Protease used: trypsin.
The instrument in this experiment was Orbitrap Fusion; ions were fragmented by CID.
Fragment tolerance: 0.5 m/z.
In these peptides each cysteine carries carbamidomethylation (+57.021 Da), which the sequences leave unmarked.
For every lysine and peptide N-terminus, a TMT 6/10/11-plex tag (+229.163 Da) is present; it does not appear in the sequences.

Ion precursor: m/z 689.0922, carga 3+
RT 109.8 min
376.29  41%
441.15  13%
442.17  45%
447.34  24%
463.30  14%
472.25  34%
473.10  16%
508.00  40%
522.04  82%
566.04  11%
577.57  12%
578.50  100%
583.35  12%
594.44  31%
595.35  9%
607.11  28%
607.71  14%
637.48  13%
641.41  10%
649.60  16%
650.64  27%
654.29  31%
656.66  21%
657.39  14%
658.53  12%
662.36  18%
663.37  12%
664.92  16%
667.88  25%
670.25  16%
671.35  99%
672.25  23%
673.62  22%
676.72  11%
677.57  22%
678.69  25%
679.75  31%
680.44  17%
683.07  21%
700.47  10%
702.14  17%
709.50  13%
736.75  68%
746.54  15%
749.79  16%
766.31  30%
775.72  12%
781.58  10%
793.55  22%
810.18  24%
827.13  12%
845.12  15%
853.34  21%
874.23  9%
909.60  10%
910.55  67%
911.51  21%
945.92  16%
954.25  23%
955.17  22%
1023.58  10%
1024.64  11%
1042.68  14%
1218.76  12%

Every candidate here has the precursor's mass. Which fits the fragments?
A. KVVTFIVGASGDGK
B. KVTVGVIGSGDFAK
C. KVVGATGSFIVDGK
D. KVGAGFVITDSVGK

The answer is KVTVGVIGSGDFAK, option B. For the b and y ions, the match counts are 2 for A, 18 for B, 4 for C and 3 for D.

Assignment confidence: 0.99
Peak annotations:
ion	m/z
b7++	578.50
b6++	522.04
b11++	736.75
y7	910.55
y1	376.29
b5++	472.25
y3	594.44
y5	766.31
b8++	607.11
b9++	650.64
y2	447.34
b12++	810.18
y6	853.34
y7 M+1	911.51
b6	1042.68
y4	709.50
y8	1023.58
y3 M+1	595.35